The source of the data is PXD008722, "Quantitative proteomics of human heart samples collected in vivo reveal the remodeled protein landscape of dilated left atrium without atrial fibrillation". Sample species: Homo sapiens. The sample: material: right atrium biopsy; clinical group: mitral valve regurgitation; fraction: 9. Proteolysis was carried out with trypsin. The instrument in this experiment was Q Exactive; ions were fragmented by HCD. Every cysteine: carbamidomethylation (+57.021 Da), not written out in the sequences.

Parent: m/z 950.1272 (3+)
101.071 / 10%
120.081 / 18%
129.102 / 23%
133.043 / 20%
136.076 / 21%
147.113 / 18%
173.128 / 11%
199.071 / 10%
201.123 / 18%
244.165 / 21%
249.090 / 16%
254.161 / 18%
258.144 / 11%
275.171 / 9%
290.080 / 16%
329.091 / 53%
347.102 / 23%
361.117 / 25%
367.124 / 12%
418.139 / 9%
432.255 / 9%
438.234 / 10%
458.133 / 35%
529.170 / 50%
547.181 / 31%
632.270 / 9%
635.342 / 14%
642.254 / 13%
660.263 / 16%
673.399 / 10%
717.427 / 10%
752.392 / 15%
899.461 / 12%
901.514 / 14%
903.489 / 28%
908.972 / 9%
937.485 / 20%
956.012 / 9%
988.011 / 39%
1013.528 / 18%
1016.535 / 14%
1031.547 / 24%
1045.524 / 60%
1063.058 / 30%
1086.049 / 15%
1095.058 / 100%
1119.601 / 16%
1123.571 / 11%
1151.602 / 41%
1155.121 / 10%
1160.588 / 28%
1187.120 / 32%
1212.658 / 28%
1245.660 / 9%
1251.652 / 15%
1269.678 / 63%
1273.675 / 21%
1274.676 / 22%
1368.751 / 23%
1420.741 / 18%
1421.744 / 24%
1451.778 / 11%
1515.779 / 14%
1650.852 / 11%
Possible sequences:
* EGCEAIVDTGTSLM[Oxidation]VGPVDEVRELQK, probability 99%
Mods: oxidation on M14
Formula: C118H198N32O45S2
Calculated mass: 2847.3630 Da
Error: -1.1 ppm
Intensity explained: 72%
Bond coverage: 17 of 25
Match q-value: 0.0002
From protein: Cathepsin D (CTSD, P07339)
Residues: 288-313
Protein's organism: Homo sapiens
Observed mass: 2847.360 Da
Order not fixed by the main ion series: E1-C3, T11-L13, P17-V18, E20-V21, R22-L24
Fragment annotation:
101.071 / 10% <imm. Q>
120.081 / 18% <?>
129.102 / 23% <y1-H2O>
133.043 / 20% <imm. C(cam)>
136.076 / 21% <?>
147.113 / 18% <y1>
173.128 / 11% <SL-CO internal>
199.071 / 10% <?>
201.123 / 18% <SL internal>
244.165 / 21% <?>
249.090 / 16% <?>
254.161 / 18% <?>
258.144 / 11% <y2-NH3>
275.171 / 9% <y2>
290.080 / 16% <CE internal>
329.091 / 53% <b3-H2O>
347.102 / 23% <b3>
361.117 / 25% <CEA internal>
367.124 / 12% <?>
418.139 / 9% <GCEA internal>
432.255 / 9% <?>
438.234 / 10% <?>
458.133 / 35% <b4-H2O>
529.170 / 50% <b5-H2O>
547.181 / 31% <b5>
632.270 / 9% <a6>
635.342 / 14% <y11 2+>
642.254 / 13% <b6-H2O>
660.263 / 16% <b6>
673.399 / 10% <y5>
717.427 / 10% <?>
752.392 / 15% <?>
899.461 / 12% <?>
901.514 / 14% <y7>
903.489 / 28% <?>
908.972 / 9% <y16 2+>
937.485 / 20% <y17 2+>
956.012 / 9% <y18-CH4SO 2+>
988.011 / 39% <y18 2+>
1013.528 / 18% <y19-CH4SO 2+>
1016.535 / 14% <y8>
1031.547 / 24% <?>
1045.524 / 60% <y19 2+>
1063.058 / 30% <y20-CH4SO 2+>
1086.049 / 15% <y20-H2O 2+>
1095.058 / 100% <y20 2+>
1119.601 / 16% <y21-CH4SO 2+>
1123.571 / 11% <?>
1151.602 / 41% <y21 2+>
1155.121 / 10% <y22-CH4SO 2+>
1160.588 / 28% <?>
1187.120 / 32% <y22 2+>
1212.658 / 28% <y10>
1245.660 / 9% <?>
1251.652 / 15% <?>
1269.678 / 63% <y11>
1273.675 / 21% <?>
1274.676 / 22% <?>
1368.751 / 23% <y12>
1420.741 / 18% <?>
1421.744 / 24% <?>
1451.778 / 11% <y13-CH4SO>
1515.779 / 14% <y13>
1650.852 / 11% <?>